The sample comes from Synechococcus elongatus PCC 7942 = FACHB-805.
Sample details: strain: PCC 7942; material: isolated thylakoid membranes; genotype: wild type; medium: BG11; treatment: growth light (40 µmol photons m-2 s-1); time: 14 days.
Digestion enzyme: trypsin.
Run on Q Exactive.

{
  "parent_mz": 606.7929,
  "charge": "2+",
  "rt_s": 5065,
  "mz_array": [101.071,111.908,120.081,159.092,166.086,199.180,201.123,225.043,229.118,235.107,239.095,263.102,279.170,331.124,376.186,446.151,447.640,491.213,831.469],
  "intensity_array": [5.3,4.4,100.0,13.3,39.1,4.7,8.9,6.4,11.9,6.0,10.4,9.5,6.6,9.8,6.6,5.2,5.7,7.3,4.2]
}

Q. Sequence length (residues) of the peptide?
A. Peptide length = 10 residues.

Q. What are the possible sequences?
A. FDLDSQDLLF
Confidence in the match: 0.99
Alternatives: none close

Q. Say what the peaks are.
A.
  101.071 Q immonium
  120.081 F immonium
  166.086 y1
  201.123 internal DL-CO
  229.118 internal DL
  235.107 a2
  263.102 b2
  279.170 y2
  331.124 internal DSQ
  376.186 b3
  446.151 internal DSQD
  491.213 b4